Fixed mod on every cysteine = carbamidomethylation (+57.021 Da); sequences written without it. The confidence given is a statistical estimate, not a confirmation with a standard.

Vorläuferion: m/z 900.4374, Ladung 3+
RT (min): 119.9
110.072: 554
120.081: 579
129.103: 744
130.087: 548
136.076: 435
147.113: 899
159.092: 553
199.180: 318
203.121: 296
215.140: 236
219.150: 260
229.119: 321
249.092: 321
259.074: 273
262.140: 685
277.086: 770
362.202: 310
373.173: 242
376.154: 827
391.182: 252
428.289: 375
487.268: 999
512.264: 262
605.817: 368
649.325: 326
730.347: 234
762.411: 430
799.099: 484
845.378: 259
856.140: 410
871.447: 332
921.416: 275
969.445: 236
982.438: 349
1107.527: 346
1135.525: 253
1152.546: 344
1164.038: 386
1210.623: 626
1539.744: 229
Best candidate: FVQHHIGPVNTWMGLHDQN(deam)GPWK
Confidence: 85%
Formula: C124H175N35O32S
Bonds covered: 10 of 22
Taxon: Homo sapiens
Peak labels: {"147.113": "y1 +K", "487.268": "y4 +GPW", "730.347": "y6 +QN(deam)", "845.378": "y7 +D", "982.438": "y8 +H", "1152.546": "y10 +GL", "969.445": "y17++", "512.264": "b4", "649.325": "b5 +H", "762.411": "b6 +I", "1135.525": "b20++", "129.103": "y1-H2O", "130.087": "y1-NH3", "219.150": "a2", "110.072": "imm H", "120.081": "imm F", "159.092": "imm W"}

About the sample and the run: The sample derives from Homo sapiens. Experimental condition: method: Q Exactive, LC-MS/MS. Proteins were digested with trypsin. Fragmentation by HCD.